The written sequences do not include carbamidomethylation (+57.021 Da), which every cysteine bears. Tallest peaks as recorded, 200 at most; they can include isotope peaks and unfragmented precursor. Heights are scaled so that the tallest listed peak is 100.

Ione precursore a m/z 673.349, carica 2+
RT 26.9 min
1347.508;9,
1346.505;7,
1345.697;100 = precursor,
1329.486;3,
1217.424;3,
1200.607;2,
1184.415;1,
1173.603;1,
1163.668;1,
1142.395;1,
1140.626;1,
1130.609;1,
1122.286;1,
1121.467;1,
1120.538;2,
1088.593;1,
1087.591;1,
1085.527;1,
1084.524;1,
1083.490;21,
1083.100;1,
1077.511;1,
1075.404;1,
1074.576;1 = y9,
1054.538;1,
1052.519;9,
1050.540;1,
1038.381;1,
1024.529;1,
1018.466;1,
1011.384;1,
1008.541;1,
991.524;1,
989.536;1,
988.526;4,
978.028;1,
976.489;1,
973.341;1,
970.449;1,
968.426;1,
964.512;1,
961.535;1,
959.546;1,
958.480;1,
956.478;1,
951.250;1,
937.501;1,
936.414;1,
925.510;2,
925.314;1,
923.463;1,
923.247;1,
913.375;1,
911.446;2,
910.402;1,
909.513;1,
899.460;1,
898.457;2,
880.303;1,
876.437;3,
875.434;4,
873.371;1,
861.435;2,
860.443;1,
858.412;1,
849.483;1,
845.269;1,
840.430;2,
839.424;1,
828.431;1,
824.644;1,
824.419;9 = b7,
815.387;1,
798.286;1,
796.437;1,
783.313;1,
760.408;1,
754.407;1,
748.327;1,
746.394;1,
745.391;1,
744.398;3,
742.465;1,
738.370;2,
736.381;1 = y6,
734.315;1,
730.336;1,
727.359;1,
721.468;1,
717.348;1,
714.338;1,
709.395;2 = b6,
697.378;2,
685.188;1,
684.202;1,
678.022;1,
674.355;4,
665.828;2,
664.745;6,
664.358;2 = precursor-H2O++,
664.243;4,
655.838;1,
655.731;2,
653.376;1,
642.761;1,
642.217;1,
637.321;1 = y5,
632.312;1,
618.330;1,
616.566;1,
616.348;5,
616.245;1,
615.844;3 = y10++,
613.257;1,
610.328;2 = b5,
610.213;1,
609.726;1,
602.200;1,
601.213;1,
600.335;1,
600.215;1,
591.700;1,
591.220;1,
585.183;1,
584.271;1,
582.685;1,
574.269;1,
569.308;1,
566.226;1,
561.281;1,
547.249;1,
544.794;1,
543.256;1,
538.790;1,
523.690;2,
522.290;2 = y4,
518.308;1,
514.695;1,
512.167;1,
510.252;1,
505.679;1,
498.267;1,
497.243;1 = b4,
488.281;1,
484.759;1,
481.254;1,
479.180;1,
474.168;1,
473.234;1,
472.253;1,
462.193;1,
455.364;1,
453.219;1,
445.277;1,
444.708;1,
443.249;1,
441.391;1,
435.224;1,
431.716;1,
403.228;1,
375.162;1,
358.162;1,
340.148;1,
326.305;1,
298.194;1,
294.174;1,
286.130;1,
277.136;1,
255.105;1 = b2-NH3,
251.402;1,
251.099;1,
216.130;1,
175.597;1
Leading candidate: DRPQLVDVEFK
Reliability: 0.80

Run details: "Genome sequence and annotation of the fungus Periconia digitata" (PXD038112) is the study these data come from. The sample was taken from Periconia digitata. Sample details: strain: Y3 (CNCM I-4278); material: mycelium. Digest: trypsin. The instrument used was timsTOF Pro.